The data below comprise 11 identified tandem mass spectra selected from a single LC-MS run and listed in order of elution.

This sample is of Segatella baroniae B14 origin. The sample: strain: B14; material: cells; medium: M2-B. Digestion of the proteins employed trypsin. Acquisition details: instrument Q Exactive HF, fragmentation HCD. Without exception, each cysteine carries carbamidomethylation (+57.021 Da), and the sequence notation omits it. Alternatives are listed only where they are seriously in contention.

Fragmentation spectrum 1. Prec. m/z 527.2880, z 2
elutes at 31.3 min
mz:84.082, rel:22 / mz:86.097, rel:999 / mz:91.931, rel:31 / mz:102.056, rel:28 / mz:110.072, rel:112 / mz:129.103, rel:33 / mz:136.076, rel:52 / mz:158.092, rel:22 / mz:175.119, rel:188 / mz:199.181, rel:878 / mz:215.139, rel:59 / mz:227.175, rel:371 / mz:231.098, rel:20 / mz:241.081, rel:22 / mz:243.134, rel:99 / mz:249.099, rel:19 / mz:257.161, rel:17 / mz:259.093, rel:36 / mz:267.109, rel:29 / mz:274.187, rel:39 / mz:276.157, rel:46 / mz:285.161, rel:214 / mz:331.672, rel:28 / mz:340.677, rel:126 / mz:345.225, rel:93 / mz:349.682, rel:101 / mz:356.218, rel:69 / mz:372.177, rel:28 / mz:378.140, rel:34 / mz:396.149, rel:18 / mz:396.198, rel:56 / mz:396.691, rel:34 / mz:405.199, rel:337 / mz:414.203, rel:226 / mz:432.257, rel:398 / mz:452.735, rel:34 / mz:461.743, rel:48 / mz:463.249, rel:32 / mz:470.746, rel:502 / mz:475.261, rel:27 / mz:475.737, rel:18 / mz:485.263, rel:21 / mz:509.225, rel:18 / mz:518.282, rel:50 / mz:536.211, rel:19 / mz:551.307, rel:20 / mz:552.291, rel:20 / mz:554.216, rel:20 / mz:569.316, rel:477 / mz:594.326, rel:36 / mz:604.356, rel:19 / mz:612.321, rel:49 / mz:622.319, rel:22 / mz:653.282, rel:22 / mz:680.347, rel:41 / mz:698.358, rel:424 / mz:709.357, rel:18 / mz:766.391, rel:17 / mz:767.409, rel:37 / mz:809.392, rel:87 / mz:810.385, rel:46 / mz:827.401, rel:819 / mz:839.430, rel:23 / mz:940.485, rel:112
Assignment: LLEEHSAVR, probability 99%
Assigned peaks: {"y1 +R": 175.119, "y2 +V": 274.187, "y3 +A": 345.225, "y4 +S": 432.257, "y5 +H": 569.316, "y5^2": 285.161, "y6 +E": 698.358, "y6^2": 349.682, "y7 +E": 827.401, "y7^2": 414.203, "y8 +L": 940.485, "y8^2": 470.746, "b2 +LL": 227.175, "b3 +E": 356.218, "b4 +E": 485.263, "b5 +H": 622.319, "b6 +S": 709.357, "y1-17": 158.092, "y2-17": 257.161, "y5-18": 551.307, "y5-17": 552.291, "y5-18^2": 276.157, "y6-18": 680.347, "y6-18^2": 340.677, "y7-18": 809.392, "y7-18^2": 405.199, "y8-18^2": 461.743, "a2": 199.181, "a5": 594.326, "parent-18^2": 518.282, "int. LE-28": 215.139, "int. EE-28": 231.098, "int. EE-18": 241.081, "int. LE": 243.134, "int. EH-18": 249.099, "int. EE": 259.093, "int. EH": 267.109, "int. LEE": 372.177, "int. EEH-18": 378.140, "int. EEH": 396.149, "immonium L/I": 86.097, "immonium E": 102.056, "immonium H": 110.072}

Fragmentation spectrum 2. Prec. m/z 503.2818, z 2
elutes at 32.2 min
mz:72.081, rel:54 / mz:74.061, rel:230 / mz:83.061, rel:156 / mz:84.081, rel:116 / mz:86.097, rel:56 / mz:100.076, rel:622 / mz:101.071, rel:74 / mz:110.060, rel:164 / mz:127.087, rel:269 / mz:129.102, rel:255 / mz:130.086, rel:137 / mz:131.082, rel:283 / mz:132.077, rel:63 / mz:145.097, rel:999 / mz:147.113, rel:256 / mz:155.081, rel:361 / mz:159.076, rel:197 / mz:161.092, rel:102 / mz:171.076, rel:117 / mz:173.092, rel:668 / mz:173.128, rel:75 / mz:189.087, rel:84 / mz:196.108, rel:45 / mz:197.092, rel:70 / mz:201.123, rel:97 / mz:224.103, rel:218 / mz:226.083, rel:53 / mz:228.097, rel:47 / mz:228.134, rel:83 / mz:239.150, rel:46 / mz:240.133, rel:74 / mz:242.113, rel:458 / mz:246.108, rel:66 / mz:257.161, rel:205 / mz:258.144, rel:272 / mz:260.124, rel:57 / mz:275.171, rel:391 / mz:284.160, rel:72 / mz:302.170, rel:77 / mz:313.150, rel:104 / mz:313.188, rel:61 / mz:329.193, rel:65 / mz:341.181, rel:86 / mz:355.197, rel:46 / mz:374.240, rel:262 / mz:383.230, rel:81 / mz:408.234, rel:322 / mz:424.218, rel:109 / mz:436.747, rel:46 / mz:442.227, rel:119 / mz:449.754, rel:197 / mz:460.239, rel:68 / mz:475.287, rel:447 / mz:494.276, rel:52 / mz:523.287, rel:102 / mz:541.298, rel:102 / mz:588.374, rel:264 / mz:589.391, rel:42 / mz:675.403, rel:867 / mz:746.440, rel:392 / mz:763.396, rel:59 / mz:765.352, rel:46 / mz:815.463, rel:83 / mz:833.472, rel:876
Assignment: ATSASLTVQK, probability 99%
Assigned peaks: {"y1 +K": 147.113, "y2 +Q": 275.171, "y3 +V": 374.240, "y4 +T": 475.287, "y5 +L": 588.374, "y6 +S": 675.403, "y7 +A": 746.440, "y8 +S": 833.472, "b2 +AT": 173.092, "b3 +S": 260.124, "y1-18": 129.102, "y1-17": 130.086, "y2-18": 257.161, "y2-17": 258.144, "y8-18": 815.463, "y8-18^2": 408.234, "b2-18": 155.081, "b3-18": 242.113, "b4-18": 313.150, "a2": 145.097, "parent-18^2": 494.276, "int. SA-28": 131.082, "int. SA": 159.076, "int. TS-28": 161.092, "int. TS-18": 171.076, "int. SL-28": 173.128, "int. TS": 189.087, "int. SL": 201.123, "int. SAS-18": 228.097, "int. VQ": 228.134, "int. SAS": 246.108, "int. SLT-18": 284.160, "int. SLT": 302.170, "immonium V": 72.081, "immonium T": 74.061, "immonium K-17": 84.081, "immonium L/I": 86.097, "immonium Q": 101.071}

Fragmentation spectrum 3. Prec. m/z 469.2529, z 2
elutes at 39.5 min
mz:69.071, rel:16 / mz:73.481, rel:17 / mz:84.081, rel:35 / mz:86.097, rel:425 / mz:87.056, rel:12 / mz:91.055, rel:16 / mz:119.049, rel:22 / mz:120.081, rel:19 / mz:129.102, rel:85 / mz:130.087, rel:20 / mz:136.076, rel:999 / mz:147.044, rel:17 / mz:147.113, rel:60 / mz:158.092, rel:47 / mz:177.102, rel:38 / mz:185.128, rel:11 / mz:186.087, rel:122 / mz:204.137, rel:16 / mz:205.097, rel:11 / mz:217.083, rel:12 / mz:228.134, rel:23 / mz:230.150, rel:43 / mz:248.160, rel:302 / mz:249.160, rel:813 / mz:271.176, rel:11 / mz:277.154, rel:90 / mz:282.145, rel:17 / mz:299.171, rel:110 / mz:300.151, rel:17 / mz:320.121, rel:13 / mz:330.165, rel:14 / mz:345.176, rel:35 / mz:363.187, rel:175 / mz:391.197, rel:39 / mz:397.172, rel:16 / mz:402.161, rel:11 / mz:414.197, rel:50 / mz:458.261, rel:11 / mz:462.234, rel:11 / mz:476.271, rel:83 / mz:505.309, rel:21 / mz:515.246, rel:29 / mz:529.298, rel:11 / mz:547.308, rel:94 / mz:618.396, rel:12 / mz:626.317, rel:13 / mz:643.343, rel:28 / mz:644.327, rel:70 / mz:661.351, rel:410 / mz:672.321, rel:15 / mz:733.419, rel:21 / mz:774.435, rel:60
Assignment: YINAIDTK, probability 99%
Assigned peaks: {"y1 +K": 147.113, "y2 +T": 248.160, "y3 +D": 363.187, "y4 +I": 476.271, "y5 +A": 547.308, "y6 +N": 661.351, "y7 +I": 774.435, "b2 +YI": 277.154, "b3 +N": 391.197, "b4 +A": 462.234, "y1-18": 129.102, "y1-17": 130.087, "y2-18": 230.150, "y3-18": 345.176, "y4-18": 458.261, "y5-18": 529.298, "y6-18": 643.343, "y6-17": 644.327, "a2": 249.160, "int. NA-28": 158.092, "int. AI": 185.128, "int. NA": 186.087, "int. DT": 217.083, "int. IN": 228.134, "int. INA": 299.171, "int. IDT": 330.165, "int. NAID": 414.197, "immonium K-17": 84.081, "immonium L/I": 86.097, "immonium N": 87.056, "immonium Y": 136.076}

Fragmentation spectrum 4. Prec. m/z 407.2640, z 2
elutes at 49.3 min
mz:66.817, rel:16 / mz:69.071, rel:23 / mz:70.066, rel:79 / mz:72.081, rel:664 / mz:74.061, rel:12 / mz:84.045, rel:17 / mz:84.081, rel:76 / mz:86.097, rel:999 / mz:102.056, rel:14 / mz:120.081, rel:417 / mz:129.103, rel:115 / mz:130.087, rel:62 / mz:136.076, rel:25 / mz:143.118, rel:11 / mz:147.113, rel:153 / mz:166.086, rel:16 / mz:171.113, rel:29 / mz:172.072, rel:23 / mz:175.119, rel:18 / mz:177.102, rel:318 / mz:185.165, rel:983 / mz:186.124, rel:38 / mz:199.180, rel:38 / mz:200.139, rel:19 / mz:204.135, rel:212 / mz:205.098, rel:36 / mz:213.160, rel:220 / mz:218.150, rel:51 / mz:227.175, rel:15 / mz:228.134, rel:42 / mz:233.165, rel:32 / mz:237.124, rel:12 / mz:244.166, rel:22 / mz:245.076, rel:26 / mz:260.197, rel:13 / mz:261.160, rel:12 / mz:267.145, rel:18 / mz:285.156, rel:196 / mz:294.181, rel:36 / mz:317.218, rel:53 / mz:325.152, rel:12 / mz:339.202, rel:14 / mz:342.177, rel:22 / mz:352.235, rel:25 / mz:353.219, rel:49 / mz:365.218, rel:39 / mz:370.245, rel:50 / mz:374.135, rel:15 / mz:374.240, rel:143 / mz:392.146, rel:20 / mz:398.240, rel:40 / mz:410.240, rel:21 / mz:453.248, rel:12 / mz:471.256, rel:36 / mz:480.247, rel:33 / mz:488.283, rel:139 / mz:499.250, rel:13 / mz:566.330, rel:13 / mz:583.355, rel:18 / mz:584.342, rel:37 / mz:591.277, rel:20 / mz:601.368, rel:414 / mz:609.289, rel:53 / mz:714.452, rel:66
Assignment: VILNGLGK, probability 99%
Assigned peaks: {"y1 +K": 147.113, "y2 +G": 204.135, "y3 +L": 317.218, "y4 +G": 374.240, "y5 +N": 488.283, "y6 +L": 601.368, "y7 +I": 714.452, "b2 +VI": 213.160, "y1-18": 129.103, "y1-17": 130.087, "y2-18": 186.124, "y5-17": 471.256, "y6-17": 584.342, "a2": 185.165, "int. GL-28": 143.118, "int. GL": 171.113, "int. NG": 172.072, "int. IL-28": 199.180, "int. LN-28": 200.139, "int. IL": 227.175, "int. LN": 228.134, "int. LNG": 285.156, "int. NGLG": 342.177, "int. ILNG": 398.240, "immonium V": 72.081, "immonium K-17": 84.081, "immonium L/I": 86.097}

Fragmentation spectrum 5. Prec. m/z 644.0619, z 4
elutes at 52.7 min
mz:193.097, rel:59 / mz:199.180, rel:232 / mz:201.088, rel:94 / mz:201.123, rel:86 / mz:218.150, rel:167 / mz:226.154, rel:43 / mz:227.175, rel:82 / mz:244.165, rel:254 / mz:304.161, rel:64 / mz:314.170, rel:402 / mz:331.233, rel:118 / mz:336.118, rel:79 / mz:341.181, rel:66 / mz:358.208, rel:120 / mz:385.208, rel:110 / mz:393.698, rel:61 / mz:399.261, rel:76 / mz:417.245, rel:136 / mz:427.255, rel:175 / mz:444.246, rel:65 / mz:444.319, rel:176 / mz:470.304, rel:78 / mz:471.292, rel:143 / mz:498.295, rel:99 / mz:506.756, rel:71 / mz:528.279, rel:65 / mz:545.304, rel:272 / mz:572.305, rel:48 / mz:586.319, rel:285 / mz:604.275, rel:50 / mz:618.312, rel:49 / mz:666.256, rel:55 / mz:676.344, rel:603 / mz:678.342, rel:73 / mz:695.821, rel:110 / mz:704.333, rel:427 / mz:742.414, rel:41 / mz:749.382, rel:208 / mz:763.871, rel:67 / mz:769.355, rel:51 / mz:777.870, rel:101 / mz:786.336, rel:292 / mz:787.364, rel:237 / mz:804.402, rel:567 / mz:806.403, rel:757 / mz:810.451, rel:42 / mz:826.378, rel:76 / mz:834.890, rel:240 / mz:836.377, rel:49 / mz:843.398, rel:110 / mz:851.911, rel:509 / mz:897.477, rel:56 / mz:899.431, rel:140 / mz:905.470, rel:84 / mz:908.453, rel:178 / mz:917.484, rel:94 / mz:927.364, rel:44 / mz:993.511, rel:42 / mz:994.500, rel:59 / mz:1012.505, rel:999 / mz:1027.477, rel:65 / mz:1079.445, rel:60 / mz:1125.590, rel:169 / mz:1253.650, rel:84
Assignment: SLKDQAVNHQNGDFNVGYDINPK, probability 99%
Assigned peaks: {"y2 +PK": 244.165, "y3 +N": 358.208, "y4 +I": 471.292, "y5 +D": 586.319, "y6 +Y": 749.382, "y7 +G": 806.403, "y8 +V": 905.470, "b2 +SL": 201.123, "b4 +KD": 444.246, "b5 +Q": 572.305, "b7 +AV": 742.414, "b9 +NH": 993.511, "b11^2 +QN": 618.312, "b13^2 +GD": 704.333, "b14^2 +F": 777.870, "b15^2 +N": 834.890, "y2-18": 226.154, "y3-17": 341.181, "b13-17^2": 695.821, "b14-17^2": 769.355, "b15-17^2": 826.378, "int. GYD": 336.118}

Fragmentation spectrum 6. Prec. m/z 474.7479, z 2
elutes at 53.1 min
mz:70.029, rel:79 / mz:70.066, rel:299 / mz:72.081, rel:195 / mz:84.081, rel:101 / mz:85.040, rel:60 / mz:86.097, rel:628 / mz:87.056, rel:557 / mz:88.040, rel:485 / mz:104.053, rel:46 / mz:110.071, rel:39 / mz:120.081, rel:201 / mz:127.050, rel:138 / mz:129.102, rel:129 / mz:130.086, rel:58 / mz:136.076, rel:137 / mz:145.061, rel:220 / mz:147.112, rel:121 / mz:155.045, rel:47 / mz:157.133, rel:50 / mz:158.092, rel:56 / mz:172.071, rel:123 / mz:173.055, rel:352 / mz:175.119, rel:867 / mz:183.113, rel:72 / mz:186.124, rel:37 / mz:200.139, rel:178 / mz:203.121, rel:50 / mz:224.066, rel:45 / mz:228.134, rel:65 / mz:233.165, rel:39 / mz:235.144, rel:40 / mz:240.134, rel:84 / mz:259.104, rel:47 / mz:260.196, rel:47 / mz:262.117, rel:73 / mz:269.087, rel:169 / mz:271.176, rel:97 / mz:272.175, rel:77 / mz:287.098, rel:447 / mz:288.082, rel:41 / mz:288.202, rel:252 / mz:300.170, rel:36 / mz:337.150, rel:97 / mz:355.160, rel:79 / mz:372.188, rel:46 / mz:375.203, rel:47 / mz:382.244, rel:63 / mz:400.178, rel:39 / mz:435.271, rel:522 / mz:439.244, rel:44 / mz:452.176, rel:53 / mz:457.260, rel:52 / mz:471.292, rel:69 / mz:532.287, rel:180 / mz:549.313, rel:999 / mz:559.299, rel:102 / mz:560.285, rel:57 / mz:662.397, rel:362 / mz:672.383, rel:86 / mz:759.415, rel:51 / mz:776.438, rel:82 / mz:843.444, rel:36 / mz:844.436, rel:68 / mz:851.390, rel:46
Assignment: DGNINFIR, probability 99%
Assigned peaks: {"y1 +R": 175.119, "y2 +I": 288.202, "y3 +F": 435.271, "y4 +N": 549.313, "y5 +I": 662.397, "y6 +N": 776.438, "b2 +DG": 173.055, "b3 +N": 287.098, "b4 +I": 400.178, "y1-17": 158.092, "y2-17": 271.176, "y4-17": 532.287, "y6-17": 759.415, "b2-18": 155.045, "b3-18": 269.087, "a1": 88.040, "a2": 145.061, "a3": 259.104, "a4": 372.188, "int. GN": 172.071, "int. NI-28": 200.139, "int. NI": 228.134, "int. NF": 262.117, "int. INF": 375.203, "immonium L/I": 86.097, "immonium N": 87.056, "immonium F": 120.081}

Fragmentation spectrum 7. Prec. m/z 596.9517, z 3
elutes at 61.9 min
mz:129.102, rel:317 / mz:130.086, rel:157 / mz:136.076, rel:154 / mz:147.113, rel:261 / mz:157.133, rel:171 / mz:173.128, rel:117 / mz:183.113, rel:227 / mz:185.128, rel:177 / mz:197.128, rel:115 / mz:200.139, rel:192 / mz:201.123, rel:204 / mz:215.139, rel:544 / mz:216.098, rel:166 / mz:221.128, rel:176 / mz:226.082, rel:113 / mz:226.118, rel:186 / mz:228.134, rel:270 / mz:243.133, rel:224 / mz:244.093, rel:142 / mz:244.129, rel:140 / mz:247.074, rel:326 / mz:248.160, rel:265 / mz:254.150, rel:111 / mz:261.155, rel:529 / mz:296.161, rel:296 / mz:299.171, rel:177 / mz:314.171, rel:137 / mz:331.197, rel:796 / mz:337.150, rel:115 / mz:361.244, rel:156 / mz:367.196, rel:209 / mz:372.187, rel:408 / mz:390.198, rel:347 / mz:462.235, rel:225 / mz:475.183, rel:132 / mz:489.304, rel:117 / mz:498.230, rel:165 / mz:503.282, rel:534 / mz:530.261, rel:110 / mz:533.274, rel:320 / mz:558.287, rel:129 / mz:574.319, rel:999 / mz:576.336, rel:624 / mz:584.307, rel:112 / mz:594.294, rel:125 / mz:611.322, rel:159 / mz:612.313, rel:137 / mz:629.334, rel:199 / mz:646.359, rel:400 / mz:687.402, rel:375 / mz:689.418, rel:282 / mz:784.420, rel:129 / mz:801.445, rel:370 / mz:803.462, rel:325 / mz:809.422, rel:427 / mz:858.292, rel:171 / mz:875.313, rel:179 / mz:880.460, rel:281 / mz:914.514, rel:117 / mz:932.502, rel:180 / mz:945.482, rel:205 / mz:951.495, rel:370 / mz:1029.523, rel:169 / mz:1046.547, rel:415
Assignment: MDLDNDGNLNIAIENK, probability 99%
Assigned peaks: {"y1 +K": 147.113, "y2 +N": 261.155, "y3 +E": 390.198, "y4 +I": 503.282, "y5 +A": 574.319, "y6 +I": 687.402, "y7 +N": 801.445, "b2 +MD": 247.074, "b4 +LD": 475.183, "b8": 875.313, "y1-18": 129.102, "y1-17": 130.086, "y2-17": 244.129, "y3-18": 372.187, "y7-17": 784.420, "b8-17": 858.292, "int. AIE-18": 296.161, "int. NIA": 299.171, "int. AIE": 314.171}
Further peaks fit a co-eluting peptide: LSATANALNENLSQITK (3+, m/z 596.65): b2 201.123, y2 248.160, y3 361.244, y4 489.304, b6 558.287, y5 576.336, y6 689.418, y7 803.462, y8 932.502, y9 1046.547

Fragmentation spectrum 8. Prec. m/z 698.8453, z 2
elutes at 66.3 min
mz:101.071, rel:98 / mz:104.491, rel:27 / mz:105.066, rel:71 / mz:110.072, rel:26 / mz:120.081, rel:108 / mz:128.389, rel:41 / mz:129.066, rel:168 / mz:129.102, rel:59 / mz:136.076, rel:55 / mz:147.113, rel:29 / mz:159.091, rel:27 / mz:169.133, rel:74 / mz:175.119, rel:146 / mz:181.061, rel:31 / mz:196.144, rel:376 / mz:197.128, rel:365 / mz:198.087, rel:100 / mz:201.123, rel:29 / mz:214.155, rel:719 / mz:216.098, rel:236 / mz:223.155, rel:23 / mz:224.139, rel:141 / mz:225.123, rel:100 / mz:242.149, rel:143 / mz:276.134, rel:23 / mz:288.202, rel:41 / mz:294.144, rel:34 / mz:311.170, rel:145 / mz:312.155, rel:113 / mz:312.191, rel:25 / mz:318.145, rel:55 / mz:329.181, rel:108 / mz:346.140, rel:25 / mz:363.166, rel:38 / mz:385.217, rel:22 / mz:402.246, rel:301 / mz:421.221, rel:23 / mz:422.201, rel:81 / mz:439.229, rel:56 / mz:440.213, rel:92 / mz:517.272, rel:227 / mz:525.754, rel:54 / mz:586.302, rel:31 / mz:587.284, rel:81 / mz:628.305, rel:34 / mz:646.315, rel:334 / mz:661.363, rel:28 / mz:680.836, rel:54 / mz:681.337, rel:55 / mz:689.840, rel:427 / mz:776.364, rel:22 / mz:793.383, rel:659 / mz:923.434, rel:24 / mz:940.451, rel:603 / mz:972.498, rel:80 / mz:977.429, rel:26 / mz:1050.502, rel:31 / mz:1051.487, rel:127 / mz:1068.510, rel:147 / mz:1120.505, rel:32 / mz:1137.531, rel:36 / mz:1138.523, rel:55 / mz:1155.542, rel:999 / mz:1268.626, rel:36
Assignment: QISQFFEDNLR, probability 99%
Assigned peaks: {"y1 +R": 175.119, "y2 +L": 288.202, "y3 +N": 402.246, "y4 +D": 517.272, "y5 +E": 646.315, "y6 +F": 793.383, "y7 +F": 940.451, "y8 +Q": 1068.510, "y9 +S": 1155.542, "y10 +I": 1268.626, "b2 +QI": 242.149, "b3 +S": 329.181, "y3-17": 385.217, "y5-18": 628.305, "y8-18": 1050.502, "y8-17": 1051.487, "y8-18^2": 525.754, "y9-18": 1137.531, "y9-17": 1138.523, "b2-18": 224.139, "b2-17": 225.123, "b3-18": 311.170, "b3-17": 312.155, "b4-18": 439.229, "b4-17": 440.213, "b5-18": 586.302, "b5-17": 587.284, "b8-18": 977.429, "a1": 101.071, "a2": 214.155, "parent-18^2": 689.840, "int. SQ-18": 198.087, "int. IS": 201.123, "int. SQ": 216.098, "int. QF": 276.134, "int. SQF": 363.166, "immonium F": 120.081}

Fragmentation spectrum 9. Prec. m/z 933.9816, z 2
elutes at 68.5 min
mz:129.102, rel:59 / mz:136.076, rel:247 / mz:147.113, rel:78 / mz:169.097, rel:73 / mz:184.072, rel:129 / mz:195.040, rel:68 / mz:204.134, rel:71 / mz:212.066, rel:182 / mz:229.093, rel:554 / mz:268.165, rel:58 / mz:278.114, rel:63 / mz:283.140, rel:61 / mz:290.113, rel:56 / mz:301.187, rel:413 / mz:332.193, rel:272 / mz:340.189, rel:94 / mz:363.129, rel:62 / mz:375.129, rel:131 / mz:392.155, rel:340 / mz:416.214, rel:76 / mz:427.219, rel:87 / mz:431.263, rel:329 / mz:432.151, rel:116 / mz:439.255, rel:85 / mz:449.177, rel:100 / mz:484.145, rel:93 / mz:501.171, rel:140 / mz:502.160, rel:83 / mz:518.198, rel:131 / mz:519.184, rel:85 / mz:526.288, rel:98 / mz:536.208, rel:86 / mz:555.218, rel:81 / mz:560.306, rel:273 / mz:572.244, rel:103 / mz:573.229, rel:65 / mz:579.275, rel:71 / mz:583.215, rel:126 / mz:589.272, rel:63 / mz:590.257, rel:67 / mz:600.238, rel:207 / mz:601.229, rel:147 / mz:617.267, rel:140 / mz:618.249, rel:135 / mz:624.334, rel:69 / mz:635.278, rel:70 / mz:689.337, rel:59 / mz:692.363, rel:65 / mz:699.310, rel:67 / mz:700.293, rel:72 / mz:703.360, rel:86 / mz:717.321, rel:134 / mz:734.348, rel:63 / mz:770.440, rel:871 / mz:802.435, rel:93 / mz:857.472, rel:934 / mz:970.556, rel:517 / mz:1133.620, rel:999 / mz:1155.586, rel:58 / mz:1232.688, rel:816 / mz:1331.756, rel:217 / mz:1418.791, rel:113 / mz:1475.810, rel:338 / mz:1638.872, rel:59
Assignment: NNYGSVVYLSPIEVGQK, probability 99%
Assigned peaks: {"y1 +K": 147.113, "y3 +GQ": 332.193, "y4 +V": 431.263, "y5 +E": 560.306, "y7 +PI": 770.440, "y8 +S": 857.472, "y9 +L": 970.556, "y10 +Y": 1133.620, "y11 +V": 1232.688, "y12 +V": 1331.756, "y13 +S": 1418.791, "y14 +G": 1475.810, "y15 +Y": 1638.872, "b2 +NN": 229.093, "b3 +Y": 392.155, "b4 +G": 449.177, "b5 +S": 536.208, "b6 +V": 635.278, "b7 +V": 734.348, "y1-18": 129.102, "b2-17": 212.066, "b3-17": 375.129, "b4-17": 432.151, "b5-18": 518.198, "b5-17": 519.184, "b6-18": 617.267, "b6-17": 618.249, "b7-17": 717.321, "int. NY": 278.114, "int. PIE": 340.189, "int. SPIE": 427.219, "int. PIEV": 439.255, "int. PIEVGQ": 624.334, "immonium Y": 136.076}

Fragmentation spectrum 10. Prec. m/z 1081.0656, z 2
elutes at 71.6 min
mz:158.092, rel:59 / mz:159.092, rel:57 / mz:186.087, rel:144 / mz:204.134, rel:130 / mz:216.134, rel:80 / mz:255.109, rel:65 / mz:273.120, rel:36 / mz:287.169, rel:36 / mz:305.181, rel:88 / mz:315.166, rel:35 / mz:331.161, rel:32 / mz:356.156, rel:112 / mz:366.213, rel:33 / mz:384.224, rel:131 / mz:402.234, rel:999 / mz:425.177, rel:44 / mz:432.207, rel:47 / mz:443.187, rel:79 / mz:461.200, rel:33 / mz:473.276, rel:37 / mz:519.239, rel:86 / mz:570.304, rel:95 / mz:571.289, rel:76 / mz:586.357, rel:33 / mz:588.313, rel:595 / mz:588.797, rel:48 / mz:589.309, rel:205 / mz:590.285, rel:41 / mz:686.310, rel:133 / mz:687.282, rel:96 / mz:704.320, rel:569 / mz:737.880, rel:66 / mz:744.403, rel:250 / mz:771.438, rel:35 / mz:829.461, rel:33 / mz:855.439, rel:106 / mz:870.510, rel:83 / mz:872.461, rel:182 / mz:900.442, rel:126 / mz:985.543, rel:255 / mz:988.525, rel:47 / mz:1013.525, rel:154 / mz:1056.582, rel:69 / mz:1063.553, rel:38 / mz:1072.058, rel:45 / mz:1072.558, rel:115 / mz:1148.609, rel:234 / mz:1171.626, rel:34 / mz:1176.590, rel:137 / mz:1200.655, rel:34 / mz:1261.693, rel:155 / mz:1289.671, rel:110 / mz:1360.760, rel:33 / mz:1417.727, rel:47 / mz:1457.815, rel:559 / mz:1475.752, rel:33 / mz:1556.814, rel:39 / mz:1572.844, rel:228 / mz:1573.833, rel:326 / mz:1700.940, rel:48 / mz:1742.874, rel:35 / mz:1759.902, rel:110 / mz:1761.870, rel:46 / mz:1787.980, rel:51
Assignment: NASTSKDPVLYIQGVWPTGK, probability 99%
Assigned peaks: {"y2 +GK": 204.134, "y3 +T": 305.181, "y4 +P": 402.234, "y5 +W": 588.313, "y7 +GV": 744.403, "y8 +Q": 872.461, "y9 +I": 985.543, "y10 +Y": 1148.609, "y11 +L": 1261.693, "y12 +V": 1360.760, "y13 +P": 1457.815, "y14 +D": 1572.844, "y15 +K": 1700.940, "y16 +S": 1787.980, "y18^2 +ST": 988.525, "b2 +NA": 186.087, "b3 +S": 273.120, "b5 +TS": 461.200, "b7 +KD": 704.320, "b9 +PV": 900.442, "b10 +L": 1013.525, "b11 +Y": 1176.590, "b11^2": 588.797, "b12 +I": 1289.671, "b13 +Q": 1417.727, "b14^2 +G": 737.880, "b15 +V": 1573.833, "b16 +W": 1759.902, "y3-18": 287.169, "y4-18": 384.224, "y5-18": 570.304, "y8-17": 855.439, "b3-18": 255.109, "b4-18": 356.156, "b5-18": 443.187, "b6-18": 571.289, "b7-18": 686.310, "b16-17": 1742.874, "a2": 158.092, "parent-18^2": 1072.058, "parent-17^2": 1072.558, "int. SK": 216.134, "int. SKD": 331.161, "int. TSKD": 432.207, "int. PVLY": 473.276, "int. PVLYI": 586.357, "immonium W": 159.092}

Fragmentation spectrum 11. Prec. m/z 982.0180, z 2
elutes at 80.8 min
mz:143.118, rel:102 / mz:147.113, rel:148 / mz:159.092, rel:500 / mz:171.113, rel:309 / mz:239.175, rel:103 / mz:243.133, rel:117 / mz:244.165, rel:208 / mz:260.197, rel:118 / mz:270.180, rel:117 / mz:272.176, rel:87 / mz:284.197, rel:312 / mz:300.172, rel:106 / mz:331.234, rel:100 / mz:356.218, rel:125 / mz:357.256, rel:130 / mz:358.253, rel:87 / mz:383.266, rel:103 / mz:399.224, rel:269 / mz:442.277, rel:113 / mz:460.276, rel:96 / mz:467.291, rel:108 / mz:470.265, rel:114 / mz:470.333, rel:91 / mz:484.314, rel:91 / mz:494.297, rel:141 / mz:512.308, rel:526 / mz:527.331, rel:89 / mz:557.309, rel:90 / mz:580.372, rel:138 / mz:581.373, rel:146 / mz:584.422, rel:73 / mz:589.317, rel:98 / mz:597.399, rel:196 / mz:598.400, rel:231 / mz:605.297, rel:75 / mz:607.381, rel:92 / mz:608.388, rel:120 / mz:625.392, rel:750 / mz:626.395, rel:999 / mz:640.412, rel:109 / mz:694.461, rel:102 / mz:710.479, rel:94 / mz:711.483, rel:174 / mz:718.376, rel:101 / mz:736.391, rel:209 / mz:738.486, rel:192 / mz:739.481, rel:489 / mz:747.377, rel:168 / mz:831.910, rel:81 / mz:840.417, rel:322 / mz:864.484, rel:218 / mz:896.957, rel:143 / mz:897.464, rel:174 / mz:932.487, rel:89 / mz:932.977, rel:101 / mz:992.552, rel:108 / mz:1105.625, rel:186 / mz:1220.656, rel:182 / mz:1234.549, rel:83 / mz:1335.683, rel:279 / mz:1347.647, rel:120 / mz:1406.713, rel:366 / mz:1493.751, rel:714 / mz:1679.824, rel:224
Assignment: VALWSADDLQKFEEAIK, probability 90%
Assigned peaks: {"y1 +K": 147.113, "y2 +I": 260.197, "y3 +A": 331.234, "y4 +E": 460.276, "y5 +E": 589.317, "y6 +F": 736.391, "y7 +K": 864.484, "y8 +Q": 992.552, "y9 +L": 1105.625, "y10 +D": 1220.656, "y11 +D": 1335.683, "y12 +A": 1406.713, "y13 +S": 1493.751, "y13^2": 747.377, "y14 +W": 1679.824, "y14^2": 840.417, "y15^2 +L": 896.957, "y16^2 +A": 932.487, "b2 +VA": 171.113, "b3 +L": 284.197, "b5 +WS": 557.309, "y6-18": 718.376, "y14-17^2": 831.910, "a2": 143.118, "int. LW-28": 272.176, "int. LW": 300.172, "immonium W": 159.092, "y15^2 isotope": 897.464}